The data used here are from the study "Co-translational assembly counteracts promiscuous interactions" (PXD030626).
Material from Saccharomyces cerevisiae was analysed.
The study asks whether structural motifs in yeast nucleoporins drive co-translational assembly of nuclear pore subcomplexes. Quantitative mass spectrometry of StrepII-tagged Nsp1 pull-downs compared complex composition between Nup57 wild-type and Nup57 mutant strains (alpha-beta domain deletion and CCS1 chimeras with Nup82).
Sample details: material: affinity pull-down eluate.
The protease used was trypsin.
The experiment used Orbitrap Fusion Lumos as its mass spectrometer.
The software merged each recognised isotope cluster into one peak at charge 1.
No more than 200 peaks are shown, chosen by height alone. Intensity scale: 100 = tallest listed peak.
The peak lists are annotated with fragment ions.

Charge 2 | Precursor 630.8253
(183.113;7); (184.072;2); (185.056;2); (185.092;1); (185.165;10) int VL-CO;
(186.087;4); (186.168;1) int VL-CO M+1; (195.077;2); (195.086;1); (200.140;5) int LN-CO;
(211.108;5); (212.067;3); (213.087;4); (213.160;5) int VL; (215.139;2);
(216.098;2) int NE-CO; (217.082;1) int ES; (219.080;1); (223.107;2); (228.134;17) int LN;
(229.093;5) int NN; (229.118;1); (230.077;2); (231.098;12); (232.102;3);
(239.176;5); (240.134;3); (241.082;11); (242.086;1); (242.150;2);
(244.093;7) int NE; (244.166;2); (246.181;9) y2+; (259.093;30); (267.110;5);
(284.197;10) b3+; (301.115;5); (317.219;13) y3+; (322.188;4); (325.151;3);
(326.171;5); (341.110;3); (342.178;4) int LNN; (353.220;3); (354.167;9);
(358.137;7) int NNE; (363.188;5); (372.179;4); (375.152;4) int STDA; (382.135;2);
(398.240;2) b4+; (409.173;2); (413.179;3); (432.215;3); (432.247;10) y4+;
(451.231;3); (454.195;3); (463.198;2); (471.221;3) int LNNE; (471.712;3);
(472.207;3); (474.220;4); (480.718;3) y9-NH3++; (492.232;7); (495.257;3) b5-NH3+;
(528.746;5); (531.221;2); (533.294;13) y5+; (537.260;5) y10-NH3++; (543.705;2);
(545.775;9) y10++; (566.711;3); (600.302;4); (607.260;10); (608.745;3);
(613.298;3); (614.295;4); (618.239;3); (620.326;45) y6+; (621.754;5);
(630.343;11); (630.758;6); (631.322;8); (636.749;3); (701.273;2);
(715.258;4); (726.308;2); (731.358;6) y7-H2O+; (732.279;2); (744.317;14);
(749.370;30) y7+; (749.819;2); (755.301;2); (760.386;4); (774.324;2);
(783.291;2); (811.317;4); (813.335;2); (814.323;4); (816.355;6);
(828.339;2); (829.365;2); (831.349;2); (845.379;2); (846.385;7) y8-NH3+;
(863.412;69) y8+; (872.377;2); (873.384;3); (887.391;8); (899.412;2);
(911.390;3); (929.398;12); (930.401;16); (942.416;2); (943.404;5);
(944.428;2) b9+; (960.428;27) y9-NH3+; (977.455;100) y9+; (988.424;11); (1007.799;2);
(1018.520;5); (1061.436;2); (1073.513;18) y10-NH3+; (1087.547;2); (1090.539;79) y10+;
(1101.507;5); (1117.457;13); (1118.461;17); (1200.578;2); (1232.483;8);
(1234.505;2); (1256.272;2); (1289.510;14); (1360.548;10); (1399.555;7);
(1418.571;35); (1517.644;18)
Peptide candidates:
1. AVLNNESTDAVK 0.99
Mods: none
Calculated monoisotopic mass: 1259.6357 Da
Precursor mass error: +0.2 ppm
Protein match: Exocyst complex component SEC15 (SEC15, P22224)
Taxon: Saccharomyces cerevisiae
Precursor neutral mass: 1259.636 Da
Stretches of unproven order: A1-V2, V11-K12